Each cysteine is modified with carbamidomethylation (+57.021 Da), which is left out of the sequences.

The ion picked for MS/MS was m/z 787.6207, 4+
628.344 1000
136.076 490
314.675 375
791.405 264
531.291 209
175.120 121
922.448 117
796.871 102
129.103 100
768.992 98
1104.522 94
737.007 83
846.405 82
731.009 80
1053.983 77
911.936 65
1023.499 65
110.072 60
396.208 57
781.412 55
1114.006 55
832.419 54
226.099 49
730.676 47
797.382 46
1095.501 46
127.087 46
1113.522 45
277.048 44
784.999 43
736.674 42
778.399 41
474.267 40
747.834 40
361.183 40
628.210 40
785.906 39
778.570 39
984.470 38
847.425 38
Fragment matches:
  175.120 y1
  361.183 y3
  474.267 y4
  531.291 y5
  628.344 y6
  314.675 y6^2+
  791.405 y7
  396.208 y7^2+
  922.448 y8
  1023.499 y9
  796.871 b13^2+
  846.405 b14^2+
  911.936 b15^2+
  1113.522 b20^2+
  1053.983 b19-H2O^2+
  1104.522 b20-H2O^2+
  136.076 immonium Y
Best match: CDIDIRKDLYANN[+0.9840]VMSGGTTMYPGIADR, probability 40%; CDIDIRKDLYAN[+0.9840]NVMSGGTTMYPGIADR, probability 40%

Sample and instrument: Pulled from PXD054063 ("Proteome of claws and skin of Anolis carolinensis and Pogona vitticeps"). Species in the dataset: Anolis carolinensis and Pogona vitticeps. Experimental condition: material: back skin. Peptides were generated by digestion with trypsin. Measured on Orbitrap Exploris 480 (HCD).